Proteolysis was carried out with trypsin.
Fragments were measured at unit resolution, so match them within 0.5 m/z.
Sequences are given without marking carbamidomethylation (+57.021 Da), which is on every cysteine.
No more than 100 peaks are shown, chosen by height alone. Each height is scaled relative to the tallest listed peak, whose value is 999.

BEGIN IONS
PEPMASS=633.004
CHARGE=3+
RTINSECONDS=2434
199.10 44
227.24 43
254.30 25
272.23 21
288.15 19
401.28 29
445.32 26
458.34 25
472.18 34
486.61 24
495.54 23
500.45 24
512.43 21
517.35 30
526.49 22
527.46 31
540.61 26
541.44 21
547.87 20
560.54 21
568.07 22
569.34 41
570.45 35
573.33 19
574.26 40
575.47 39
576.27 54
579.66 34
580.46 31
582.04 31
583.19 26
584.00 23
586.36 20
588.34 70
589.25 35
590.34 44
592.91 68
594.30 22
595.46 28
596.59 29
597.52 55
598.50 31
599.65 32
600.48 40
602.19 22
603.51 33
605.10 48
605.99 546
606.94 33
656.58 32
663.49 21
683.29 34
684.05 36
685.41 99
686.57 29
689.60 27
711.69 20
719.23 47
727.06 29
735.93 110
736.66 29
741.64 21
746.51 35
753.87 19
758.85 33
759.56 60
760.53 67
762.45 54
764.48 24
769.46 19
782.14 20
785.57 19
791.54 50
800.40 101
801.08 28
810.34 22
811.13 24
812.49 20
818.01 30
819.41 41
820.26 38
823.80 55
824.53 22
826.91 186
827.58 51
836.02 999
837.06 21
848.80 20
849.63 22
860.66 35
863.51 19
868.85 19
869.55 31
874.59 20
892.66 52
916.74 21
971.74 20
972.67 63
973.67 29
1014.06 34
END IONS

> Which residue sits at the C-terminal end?
Arginine (R)

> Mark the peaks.
y5 517.35 | y6 +A 588.34 | y8 +AT 760.53 | y16^2 735.93 | y17^2 +E 800.40 | y18^2 +A 836.02 | b2 +II 227.24 | y15^2 or a8 685.41 | b18^2 or y18-18^2 826.91 | y6+i 589.25

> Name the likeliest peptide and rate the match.
IIAETGAGMHGVATATVAAR, probability 0.99